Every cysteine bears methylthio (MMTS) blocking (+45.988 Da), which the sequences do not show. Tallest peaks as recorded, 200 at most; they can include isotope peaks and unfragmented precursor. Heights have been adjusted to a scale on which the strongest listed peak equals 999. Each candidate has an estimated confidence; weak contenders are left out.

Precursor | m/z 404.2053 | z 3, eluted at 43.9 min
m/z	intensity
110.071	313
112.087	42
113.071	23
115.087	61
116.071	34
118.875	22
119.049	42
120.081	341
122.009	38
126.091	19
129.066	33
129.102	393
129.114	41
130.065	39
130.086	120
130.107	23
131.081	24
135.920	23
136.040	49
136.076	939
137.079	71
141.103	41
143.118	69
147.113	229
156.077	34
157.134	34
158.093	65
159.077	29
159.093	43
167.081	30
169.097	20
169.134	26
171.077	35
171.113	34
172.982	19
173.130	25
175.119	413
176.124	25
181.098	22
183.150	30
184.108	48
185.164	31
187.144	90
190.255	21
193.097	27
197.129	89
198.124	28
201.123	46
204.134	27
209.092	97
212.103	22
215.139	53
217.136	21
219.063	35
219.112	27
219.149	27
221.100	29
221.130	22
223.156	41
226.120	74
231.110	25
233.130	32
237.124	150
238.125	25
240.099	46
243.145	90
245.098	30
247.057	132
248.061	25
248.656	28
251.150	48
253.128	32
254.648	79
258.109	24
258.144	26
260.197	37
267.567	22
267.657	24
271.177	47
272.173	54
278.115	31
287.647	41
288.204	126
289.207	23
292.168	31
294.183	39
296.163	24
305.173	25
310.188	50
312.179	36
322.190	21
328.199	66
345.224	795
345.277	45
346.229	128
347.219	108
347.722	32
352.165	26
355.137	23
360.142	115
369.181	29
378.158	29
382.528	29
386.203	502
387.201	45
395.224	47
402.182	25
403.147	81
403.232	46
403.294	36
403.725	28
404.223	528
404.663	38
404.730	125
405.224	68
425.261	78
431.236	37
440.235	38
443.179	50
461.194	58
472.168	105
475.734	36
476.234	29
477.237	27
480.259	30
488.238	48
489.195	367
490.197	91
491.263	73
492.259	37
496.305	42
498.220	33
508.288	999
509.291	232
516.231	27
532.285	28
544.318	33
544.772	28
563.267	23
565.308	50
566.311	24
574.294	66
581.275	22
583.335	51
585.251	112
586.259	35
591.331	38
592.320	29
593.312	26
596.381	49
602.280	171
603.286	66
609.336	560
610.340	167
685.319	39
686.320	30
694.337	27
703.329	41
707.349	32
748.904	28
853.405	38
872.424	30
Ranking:
#1 NKPCITYGLR | fairly confident, 90%
Mods: only the fixed ones
Chemical formula: C52H87N15O14S2
Monoisotopic mass: 1209.5998 Da
Mass error: -4.8 ppm
Explained intensity: 53%
Cleavages seen: 7 of 9
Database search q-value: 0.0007
Precursor neutral mass: 1209.594 Da
Peak annotations: 112.087 [imm R-17]; 113.071 [b2-18^2]; 129.114 [imm R]; 136.076 [imm Y]; 137.079 [imm Y isotope]; 143.118 [internal GL-28]; 158.093 [y1-17]; 171.113 [internal GL]; 175.119 [y1]; 176.124 [y1 isotope]; 187.144 [internal IT-28]; 197.129 [internal IT-18]; 215.139 [internal IT]; 219.063 [internal PC-28]; 226.120 [b2-17]; 243.145 [b2]; 245.098 [b4^2]; 247.057 [internal PC]; 248.061 [internal PC isotope]; 254.648 [y4^2]; 271.177 [y2-17]; 288.204 [y2]; 289.207 [y2 isotope]; 296.163 [y5-18^2]; 305.173 [y5^2]; 322.190 [b3-18]; 328.199 [y3-17]; 345.224 [y3]; 346.229 [y3 isotope]; 352.165 [b6^2]; 360.142 [internal PCI]; 472.168 [b4-17]; 475.734 [y8-18^2]; 476.234 [y8-18^2 isotope]; 488.238 [internal KPCI]; 489.195 [b4]; 490.197 [b4 isotope]; 491.263 [y4-17]; 508.288 [y4]; 509.291 [y4 isotope]; 585.251 [b5-17]; 586.259 [b5-17 isotope]; 591.331 [y5-18]; 602.280 [b5]; 603.286 [b5 isotope]; 609.336 [y5]; 610.340 [y5 isotope]; 685.319 [b6-18]; 686.320 [b6-18 isotope]; 703.329 [b6]; 853.405 [y7-18]

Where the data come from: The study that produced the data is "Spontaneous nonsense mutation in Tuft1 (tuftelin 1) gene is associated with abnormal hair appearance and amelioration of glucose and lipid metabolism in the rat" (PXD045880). The biological source of the sample is Rattus norvegicus. Sample conditions: strain: BXH6 recombinant inbred; material: liver; genotype: Tuft1 nonsense mutant. Digestion of the proteins employed trypsin. The instrument in this experiment was Orbitrap Exploris 480; ions were fragmented by HCD.